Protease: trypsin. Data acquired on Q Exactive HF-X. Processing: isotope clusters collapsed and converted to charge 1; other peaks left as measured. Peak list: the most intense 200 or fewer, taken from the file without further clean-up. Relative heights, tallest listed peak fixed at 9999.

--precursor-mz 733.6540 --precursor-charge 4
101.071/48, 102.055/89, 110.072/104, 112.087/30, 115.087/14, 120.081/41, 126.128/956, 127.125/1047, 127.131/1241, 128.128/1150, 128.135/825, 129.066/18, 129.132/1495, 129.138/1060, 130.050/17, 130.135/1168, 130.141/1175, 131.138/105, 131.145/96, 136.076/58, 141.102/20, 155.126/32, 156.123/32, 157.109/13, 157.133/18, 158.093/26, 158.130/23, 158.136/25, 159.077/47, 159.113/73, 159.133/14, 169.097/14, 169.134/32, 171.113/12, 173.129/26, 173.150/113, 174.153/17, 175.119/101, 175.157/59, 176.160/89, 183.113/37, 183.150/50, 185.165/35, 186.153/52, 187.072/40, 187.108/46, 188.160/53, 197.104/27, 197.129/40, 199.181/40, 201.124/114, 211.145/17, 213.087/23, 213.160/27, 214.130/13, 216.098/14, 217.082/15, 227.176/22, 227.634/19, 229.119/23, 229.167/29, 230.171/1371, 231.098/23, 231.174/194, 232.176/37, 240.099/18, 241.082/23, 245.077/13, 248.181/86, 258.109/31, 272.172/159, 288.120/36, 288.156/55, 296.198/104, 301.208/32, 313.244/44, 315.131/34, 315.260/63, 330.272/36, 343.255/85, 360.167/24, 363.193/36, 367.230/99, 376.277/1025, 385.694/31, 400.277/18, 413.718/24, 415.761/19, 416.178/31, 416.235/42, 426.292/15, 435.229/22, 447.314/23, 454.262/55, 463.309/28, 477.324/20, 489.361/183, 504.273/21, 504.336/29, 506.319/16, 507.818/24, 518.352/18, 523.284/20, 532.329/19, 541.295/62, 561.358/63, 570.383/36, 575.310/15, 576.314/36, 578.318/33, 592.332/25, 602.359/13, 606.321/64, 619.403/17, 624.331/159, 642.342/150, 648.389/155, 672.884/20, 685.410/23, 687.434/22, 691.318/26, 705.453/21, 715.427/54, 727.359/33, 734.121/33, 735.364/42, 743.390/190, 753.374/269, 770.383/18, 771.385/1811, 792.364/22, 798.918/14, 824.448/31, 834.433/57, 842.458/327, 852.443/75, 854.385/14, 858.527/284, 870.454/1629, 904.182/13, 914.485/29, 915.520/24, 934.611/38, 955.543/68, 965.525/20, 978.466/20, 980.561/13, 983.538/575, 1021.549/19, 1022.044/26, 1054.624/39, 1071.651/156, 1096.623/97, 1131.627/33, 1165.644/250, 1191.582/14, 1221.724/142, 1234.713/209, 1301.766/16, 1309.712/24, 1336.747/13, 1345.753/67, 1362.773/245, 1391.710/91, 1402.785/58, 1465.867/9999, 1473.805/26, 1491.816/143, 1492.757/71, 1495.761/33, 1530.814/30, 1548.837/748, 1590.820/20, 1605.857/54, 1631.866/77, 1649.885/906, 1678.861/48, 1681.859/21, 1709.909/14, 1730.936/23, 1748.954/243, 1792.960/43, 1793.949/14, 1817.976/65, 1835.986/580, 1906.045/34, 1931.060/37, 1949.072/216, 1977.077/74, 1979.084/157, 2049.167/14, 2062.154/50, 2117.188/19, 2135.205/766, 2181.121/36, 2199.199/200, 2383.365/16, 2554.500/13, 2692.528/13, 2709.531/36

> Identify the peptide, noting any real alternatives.
(+229.16)-HSSTEVLLSVTGEQYGRPISGQK(+229.16) (confident, 99%)

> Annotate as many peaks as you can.
101.071: immonium Q; 102.055: immonium E; 110.072: immonium H; 112.087: immonium R-NH3; 126.128: reporter; 127.125: reporter; 127.131: reporter; 128.128: reporter; 128.135: reporter; 129.132: reporter; 129.138: reporter; 130.135: reporter; 130.141: reporter; 131.138: reporter; 131.145: reporter; 136.076: immonium Y; 159.077: internal-TG; 159.113: internal-SV-CO; 169.097: internal-SV-H2O; 173.129: internal-LS-CO; 183.113: internal-LS-H2O; 183.150: internal-PI-CO; 185.165: internal-VL-CO; 187.072: internal-GE; 187.108: internal-SV; 199.181: internal-LL-CO; 201.124: internal-LS; 211.145: internal-PI; 213.087: internal-TE-H2O; 213.160: internal-VL; 214.130: internal-GR; 227.176: internal-LL; 227.634: b2^2; 229.119: internal-EV; 230.171: intact tag; 231.098: internal-TE; 231.174: intact tag isotope; 232.176: intact tag 2nd isotope; 240.099: internal-EQ-H2O; 258.109: internal-EQ; 288.120: internal-TGE; 288.156: internal-SVT; 315.131: internal-GEQ; 367.230: b1; 376.277: y1; 416.178: internal-TGEQ; 454.262: b2; 504.336: y2; 507.818: y7^2; 523.284: b3-H2O; 541.295: b3; 561.358: y3; 592.332: b9^2; 624.331: b4-H2O; 642.342: b4; 648.389: y4; 672.884: y10-H2O^2; 743.390: a5; 753.374: b5-H2O; 771.385: b5; 842.458: a6; 852.443: b6-H2O; 858.527: y6; 870.454: b6; 955.543: a7; 965.525: b7-H2O; 983.538: b7; 1054.624: y8-NH3; 1071.651: y8; 1096.623: b8; 1165.644: b9-H2O; 1234.713: y9; 1345.753: y10-NH3; 1362.773: y10; 1473.805: y11-H2O; 1491.816: y11; 1530.814: y12-H2O; 1548.837: y12; 1631.866: y13-H2O; 1649.885: y13; 1730.936: y14-H2O; 1748.954: y14; 1817.976: y15-H2O; 1835.986: y15; 1931.060: y16-H2O; 1949.072: y16; 2062.154: y17

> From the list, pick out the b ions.
b1, b2, b3, b4, b5, b6, b7, b8 and b9.

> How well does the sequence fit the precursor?
With a calculated m/z of 733.6540, the error comes to +0.1 ppm.